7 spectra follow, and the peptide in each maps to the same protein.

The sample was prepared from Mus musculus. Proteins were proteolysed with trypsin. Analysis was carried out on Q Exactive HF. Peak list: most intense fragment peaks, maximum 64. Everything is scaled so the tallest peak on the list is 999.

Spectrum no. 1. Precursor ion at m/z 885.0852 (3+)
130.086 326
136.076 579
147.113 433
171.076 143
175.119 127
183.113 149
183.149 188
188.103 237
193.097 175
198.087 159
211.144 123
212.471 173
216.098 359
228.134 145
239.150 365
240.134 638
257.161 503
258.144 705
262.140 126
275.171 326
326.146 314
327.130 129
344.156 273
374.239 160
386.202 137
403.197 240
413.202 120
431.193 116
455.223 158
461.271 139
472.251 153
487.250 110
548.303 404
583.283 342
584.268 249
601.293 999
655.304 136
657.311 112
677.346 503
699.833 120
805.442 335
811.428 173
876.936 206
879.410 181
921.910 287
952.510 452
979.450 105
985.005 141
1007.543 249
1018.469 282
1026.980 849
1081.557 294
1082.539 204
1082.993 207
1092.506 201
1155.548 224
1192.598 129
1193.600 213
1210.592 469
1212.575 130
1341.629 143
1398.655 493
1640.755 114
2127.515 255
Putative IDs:
1. NTQKEPISDNQGMEEFKESSVQK - 0.99
Marked peaks: 601.293 [b5], 1026.980 [y18++], 258.144 [y2-NH3], 677.346 [y6], 257.161 [y2-H2O], 1398.655 [y12], 1210.592 [y10], 952.510 [y8], 147.113 [y1], 548.303 [y5], 216.098 [b2], 583.283 [b5-H2O], 805.442 [y7], 275.171 [y2], 130.086 [y1-NH3], 326.146 [b3-H2O], 1081.557 [y9], 921.910 [y16++], 1018.469 [y18-NH3++], 344.156 [b3], 584.268 [b5-NH3], 188.103 [a2], 1155.548 [y20++], 1082.993 [y19-NH3++], 183.149 [internal PI-CO], 879.410 [prec-NH3+++], 811.428 [b7], 374.239 [y3], 198.087 [b2-H2O], 455.223 [b4-NH3], 472.251 [b4], 228.134 [internal VQ], 1341.629 [y11], 461.271 [y4], 386.202 [internal QKE], 655.304 [internal PISDNQ], 327.130 [b3-NH3], 211.144 [internal PI], 413.202 [internal PISD], 699.833 [y12++], 1640.755 [y14], 487.250 [internal TQKE]

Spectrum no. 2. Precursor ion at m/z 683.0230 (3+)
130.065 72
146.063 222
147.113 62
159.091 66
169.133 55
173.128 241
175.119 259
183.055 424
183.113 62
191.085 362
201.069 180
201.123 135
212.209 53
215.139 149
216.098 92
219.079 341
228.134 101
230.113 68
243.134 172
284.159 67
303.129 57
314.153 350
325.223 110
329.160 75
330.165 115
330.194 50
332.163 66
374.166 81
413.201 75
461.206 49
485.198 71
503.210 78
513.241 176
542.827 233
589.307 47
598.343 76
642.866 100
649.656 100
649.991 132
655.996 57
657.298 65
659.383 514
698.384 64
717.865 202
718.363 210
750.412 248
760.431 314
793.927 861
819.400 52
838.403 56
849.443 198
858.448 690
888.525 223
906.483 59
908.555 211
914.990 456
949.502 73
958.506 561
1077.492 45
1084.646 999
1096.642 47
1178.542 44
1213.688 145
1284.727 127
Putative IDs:
1. MSLESSQAEPVKTPASTKR - 0.99
Marked peaks: 1084.646 [y10], 793.927 [y15++], 858.448 [y16++], 958.506 [y18++], 659.383 [y6], 914.990 [y17++], 191.085 [a2], 314.153 [b3-H2O], 219.079 [b2], 760.431 [y7], 175.119 [y1], 750.412 [y14++], 173.128 [internal SL-CO], 542.827 [y10++], 888.525 [y8], 849.443 [y16-H2O++], 201.069 [b2-H2O], 243.134 [internal LE], 215.139 [internal LE-CO], 1213.688 [y11], 201.123 [internal SL], 1284.727 [y12], 330.165 [internal SLE], 325.223 [internal PVK], 642.866 [y12++], 216.098 [internal SQ], 374.166 [internal SSQA], 598.343 [y11-H2O++], 949.502 [y18-H2O++], 332.163 [b3], 698.384 [y13-NH3++], 183.113 [internal SL-H2O], 906.483 [y17-NH3++], 303.129 [internal SSQ], 330.194 [y6++], 461.206 [b4]

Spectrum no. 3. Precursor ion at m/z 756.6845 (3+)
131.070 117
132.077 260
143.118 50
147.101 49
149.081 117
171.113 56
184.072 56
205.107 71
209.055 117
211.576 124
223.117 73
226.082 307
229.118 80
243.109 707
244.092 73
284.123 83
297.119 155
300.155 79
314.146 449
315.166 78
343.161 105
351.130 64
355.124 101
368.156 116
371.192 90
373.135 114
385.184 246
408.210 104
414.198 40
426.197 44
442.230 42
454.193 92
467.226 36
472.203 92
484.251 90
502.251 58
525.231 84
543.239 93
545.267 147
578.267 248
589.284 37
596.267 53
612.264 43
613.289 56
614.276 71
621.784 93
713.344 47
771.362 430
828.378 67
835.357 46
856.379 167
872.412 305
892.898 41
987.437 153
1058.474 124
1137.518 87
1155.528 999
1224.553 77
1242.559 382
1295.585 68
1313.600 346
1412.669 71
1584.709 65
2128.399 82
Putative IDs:
1. NQAAVEAGDVASPADTPEHSSSK - 0.99
Marked peaks: 1155.528 [y11], 243.109 [b2], 314.146 [b3], 771.362 [y7], 1242.559 [y12], 1313.600 [y13], 226.082 [b2-NH3], 872.412 [y8], 578.267 [y11++], 385.184 [b4], 856.379 [b9], 297.119 [b3-NH3], 987.437 [y9], 545.267 [y5], 1058.474 [y10], 368.156 [b4-NH3], 373.135 [internal EAGD], 343.161 [internal AGDV], 408.210 [y4], 621.784 [y12++], 484.251 [b5], 371.192 [internal AAVE], 1137.518 [y11-H2O], 284.123 [internal PAD], 229.118 [internal VE], 300.155 [internal AVE], 1224.553 [y12-H2O], 244.092 [internal AGD], 1412.669 [y14], 1295.585 [y13-H2O], 828.378 [y17++], 1584.709 [y16], 613.289 [b6], 171.113 [internal AV], 596.267 [b6-NH3], 143.118 [internal AV-CO], 892.898 [y18++], 467.226 [b5-NH3]

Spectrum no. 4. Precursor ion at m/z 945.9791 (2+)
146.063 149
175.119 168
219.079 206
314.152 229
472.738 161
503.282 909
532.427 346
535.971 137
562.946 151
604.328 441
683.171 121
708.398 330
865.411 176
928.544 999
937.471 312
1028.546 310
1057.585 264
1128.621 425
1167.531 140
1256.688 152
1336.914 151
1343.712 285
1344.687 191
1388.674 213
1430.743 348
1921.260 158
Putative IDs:
1. MSLESSQAEPVKTPASTK - 0.99
Marked peaks: 928.544 [y9], 503.282 [y5], 604.328 [y6], 1128.621 [y11], 1430.743 [y14], 1343.712 [y13], 1057.585 [y10], 314.152 [b3-H2O], 1388.674 [b13], 219.079 [b2], 1256.688 [y12]

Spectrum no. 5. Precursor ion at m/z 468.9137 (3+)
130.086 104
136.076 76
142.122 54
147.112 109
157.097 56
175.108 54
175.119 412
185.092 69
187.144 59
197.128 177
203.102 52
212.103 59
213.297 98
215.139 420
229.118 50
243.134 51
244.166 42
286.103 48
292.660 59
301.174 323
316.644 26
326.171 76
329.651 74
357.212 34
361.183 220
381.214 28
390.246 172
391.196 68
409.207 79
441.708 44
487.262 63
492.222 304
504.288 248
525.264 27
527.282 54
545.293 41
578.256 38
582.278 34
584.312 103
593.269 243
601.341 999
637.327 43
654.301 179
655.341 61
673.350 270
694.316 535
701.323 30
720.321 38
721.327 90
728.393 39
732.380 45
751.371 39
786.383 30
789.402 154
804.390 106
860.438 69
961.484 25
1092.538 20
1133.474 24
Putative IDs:
1. KLDSTAGMPNSKR - 0.99
Marked peaks: 601.341 [y5], 175.119 [y1], 301.174 [y5++], 673.350 [b7], 504.288 [y4], 390.246 [y3], 789.402 [y7], 804.390 [b8], 584.312 [y5-NH3], 860.438 [y8], 487.262 [y4-NH3], 655.341 [b7-H2O], 292.660 [y5-NH3++], 212.103 [internal PN], 527.282 [b5-H2O], 229.118 [internal LD], 732.380 [y6], 545.293 [b5], 357.212 [b3], 582.278 [y11++], 786.383 [b8-H2O], 961.484 [y9]

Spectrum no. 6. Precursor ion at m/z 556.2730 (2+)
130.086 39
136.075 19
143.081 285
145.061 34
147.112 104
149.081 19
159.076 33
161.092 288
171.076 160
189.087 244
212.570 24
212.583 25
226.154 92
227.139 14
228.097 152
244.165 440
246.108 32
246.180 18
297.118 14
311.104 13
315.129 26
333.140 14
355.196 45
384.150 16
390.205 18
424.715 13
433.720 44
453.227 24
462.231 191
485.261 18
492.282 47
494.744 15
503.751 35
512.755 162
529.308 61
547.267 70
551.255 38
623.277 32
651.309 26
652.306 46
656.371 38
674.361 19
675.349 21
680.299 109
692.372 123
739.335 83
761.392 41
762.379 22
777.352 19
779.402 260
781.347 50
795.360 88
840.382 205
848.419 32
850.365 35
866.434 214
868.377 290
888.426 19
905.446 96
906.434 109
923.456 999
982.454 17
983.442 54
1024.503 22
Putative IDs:
1. STGSSYREPK - 0.99
Marked peaks: 923.456 [y8], 244.165 [y2], 868.377 [b8], 161.092 [a2], 779.402 [y6], 189.087 [b2], 866.434 [y7], 840.382 [a8], 462.231 [y8++], 512.755 [y9++], 171.076 [b2-H2O], 228.097 [b3-H2O], 692.372 [y5], 906.434 [y8-NH3], 147.112 [y1], 905.446 [y8-H2O], 226.154 [y2-H2O], 739.335 [b7], 547.267 [prec-H2O++], 529.308 [y4], 355.196 [y3-H2O], 433.720 [y7++], 761.392 [y6-H2O], 130.086 [y1-NH3], 503.751 [y9-H2O++], 850.365 [b8-H2O], 145.061 [internal GS], 159.076 [internal TG], 848.419 [y7-H2O], 246.108 [b3], 315.129 [b4-H2O], 453.227 [y8-H2O++], 1024.503 [y9], 762.379 [y6-NH3], 675.349 [y5-NH3], 136.075 [Imm-Y], 674.361 [y5-H2O], 390.205 [y6++], 227.139 [y2-NH3], 333.140 [b4], 424.715 [y7-H2O++]

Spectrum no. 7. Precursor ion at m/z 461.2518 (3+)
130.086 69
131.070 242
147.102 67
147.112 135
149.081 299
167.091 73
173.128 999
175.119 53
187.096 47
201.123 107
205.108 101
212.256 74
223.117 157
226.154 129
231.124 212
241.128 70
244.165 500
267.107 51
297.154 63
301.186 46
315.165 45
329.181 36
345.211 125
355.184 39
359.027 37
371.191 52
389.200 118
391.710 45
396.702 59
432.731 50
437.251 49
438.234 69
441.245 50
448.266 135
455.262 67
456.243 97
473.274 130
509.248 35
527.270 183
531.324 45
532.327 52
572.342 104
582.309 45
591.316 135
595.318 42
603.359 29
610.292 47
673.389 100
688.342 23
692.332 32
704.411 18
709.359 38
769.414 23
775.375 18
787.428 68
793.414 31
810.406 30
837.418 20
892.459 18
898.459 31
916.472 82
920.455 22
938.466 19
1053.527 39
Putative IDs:
1. SIKHENTVQTPK - 0.99
Marked peaks: 173.128 [a2], 244.165 [y2], 527.270 [y9++], 147.112 [y1], 448.266 [b4-H2O], 591.316 [y10++], 473.274 [y4], 226.154 [y2-H2O], 345.211 [y3], 201.123 [b2], 572.342 [y5], 673.389 [y6], 456.243 [y4-NH3], 916.472 [y8], 130.086 [y1-NH3], 787.428 [y7], 455.262 [y4-H2O], 297.154 [internal NTV-H2O], 396.702 [b7-H2O++], 267.107 [internal HE], 582.309 [y10-H2O++], 315.165 [internal NTV], 595.318 [b5], 1053.527 [y9], 355.184 [b6++], 709.359 [b6], 329.181 [internal TVQ], 509.248 [internal KHEN], 692.332 [b6-NH3], 898.459 [y8-H2O], 810.406 [b7], 769.414 [y7-H2O], 892.459 [b8-NH3]

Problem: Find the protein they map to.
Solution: Proliferation marker protein Ki-67 (Mki67, E9PVX6).